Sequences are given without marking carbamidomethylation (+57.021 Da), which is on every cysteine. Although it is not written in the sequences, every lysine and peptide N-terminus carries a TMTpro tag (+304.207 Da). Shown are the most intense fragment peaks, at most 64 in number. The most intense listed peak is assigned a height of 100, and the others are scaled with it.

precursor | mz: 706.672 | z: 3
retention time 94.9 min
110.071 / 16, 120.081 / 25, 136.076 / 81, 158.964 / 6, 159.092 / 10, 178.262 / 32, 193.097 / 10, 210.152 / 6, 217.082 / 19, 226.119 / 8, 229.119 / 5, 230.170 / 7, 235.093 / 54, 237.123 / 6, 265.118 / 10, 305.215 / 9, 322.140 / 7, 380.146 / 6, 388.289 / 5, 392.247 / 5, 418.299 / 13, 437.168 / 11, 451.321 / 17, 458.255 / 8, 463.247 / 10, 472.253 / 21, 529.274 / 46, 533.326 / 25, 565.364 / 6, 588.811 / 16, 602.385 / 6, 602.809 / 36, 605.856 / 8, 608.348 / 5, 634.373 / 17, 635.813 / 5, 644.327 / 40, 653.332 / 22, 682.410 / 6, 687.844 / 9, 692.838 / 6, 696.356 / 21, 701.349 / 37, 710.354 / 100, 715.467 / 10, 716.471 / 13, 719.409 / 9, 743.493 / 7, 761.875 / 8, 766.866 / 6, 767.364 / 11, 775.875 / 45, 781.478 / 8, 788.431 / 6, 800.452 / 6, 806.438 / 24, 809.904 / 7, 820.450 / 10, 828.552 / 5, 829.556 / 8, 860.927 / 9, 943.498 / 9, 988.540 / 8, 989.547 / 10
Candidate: LDWSHNFTNMLGYTD [0.99]
Elemental formula: C89[13C]7H137N21[15N]2O29S; Bonds covered: 12 of 14; Measured neutral mass: 2116.994 Da; Termini: one end was not made by the enzyme
Peak identities:
110.071 / 16 (immonium H), 120.081 / 25 (immonium F), 136.076 / 81 (immonium Y), 158.964 / 6 (?), 159.092 / 10 (immonium W), 178.262 / 32 (?), 193.097 / 10 (?), 210.152 / 6 (?), 217.082 / 19 (y2-H2O+), 226.119 / 8 (?), 229.119 / 5 (?), 230.170 / 7 (?), 235.093 / 54 (y2+), 237.123 / 6 (internal YT-CO), 265.118 / 10 (internal YT), 305.215 / 9 (whole tag), 322.140 / 7 (internal GYT), 380.146 / 6 (y3-H2O+), 388.289 / 5 (?), 392.247 / 5 (?), 418.299 / 13 (b1+), 437.168 / 11 (y4-H2O+), 451.321 / 17 (?), 458.255 / 8 (?), 463.247 / 10 (b5-H2O++), 472.253 / 21 (b5++), 529.274 / 46 (b6++), 533.326 / 25 (b2+), 565.364 / 6 (?), 588.811 / 16 (?), 602.385 / 6 (?), 602.809 / 36 (b7++), 605.856 / 8 (?), 608.348 / 5 (?), 634.373 / 17 (?), 635.813 / 5 (?), 644.327 / 40 (b8-H2O++), 653.332 / 22 (b8++), 682.410 / 6 (?), 687.844 / 9 (?), 692.838 / 6 (?), 696.356 / 21 (?), 701.349 / 37 (b9-H2O++), 710.354 / 100 (b9++), 715.467 / 10 (?), 716.471 / 13 (?), 719.409 / 9 (b3+), 743.493 / 7 (?), 761.875 / 8 (?), 766.866 / 6 (b10-H2O++), 767.364 / 11 (b10-NH3++), 775.875 / 45 (b10++), 781.478 / 8 (?), 788.431 / 6 (b4-H2O+), 800.452 / 6 (?), 806.438 / 24 (b4+), 809.904 / 7 (?), 820.450 / 10 (?), 828.552 / 5 (?), 829.556 / 8 (?), 860.927 / 9 (b12++), 943.498 / 9 (b5+), 988.540 / 8 (?), 989.547 / 10 (?)

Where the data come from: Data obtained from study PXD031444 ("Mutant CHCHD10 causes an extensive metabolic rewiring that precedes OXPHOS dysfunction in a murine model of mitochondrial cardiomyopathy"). Sample origin: Mus musculus. The sample: material: heart. For digestion, trypsin was used. Instrument = Orbitrap Fusion Lumos; fragmentation = HCD.